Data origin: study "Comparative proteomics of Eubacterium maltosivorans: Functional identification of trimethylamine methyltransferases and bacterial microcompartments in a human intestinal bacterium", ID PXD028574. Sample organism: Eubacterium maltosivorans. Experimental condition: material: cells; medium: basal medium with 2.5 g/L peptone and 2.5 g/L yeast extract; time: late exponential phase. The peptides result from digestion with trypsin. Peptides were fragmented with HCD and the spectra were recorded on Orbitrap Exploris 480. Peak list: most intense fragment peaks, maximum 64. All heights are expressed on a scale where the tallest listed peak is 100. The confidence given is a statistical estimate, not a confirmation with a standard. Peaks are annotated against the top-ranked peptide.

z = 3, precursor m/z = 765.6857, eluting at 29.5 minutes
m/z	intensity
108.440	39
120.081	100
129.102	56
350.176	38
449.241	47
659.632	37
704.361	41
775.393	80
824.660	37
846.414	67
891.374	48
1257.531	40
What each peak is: 120.081 [immonium F], 775.393 [y7], 129.102 [y1-H2O], 891.374 [b8], 449.241 [b4], 704.361 [y6], 350.176 [b3]
ID: TTFVDPDDPANFEAAVNENTK 90%
PTMs: none
Chemical formula: C99H147N25O38
Theoretical neutral mass: 2294.0339 Da
Explained intensity: 65%
Cleavages seen: 5 of 20
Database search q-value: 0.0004
Observed mass: 2294.035 Da
Residues whose order the peaks leave open: T1-F3, D5-D8, P9-A14, V16-K21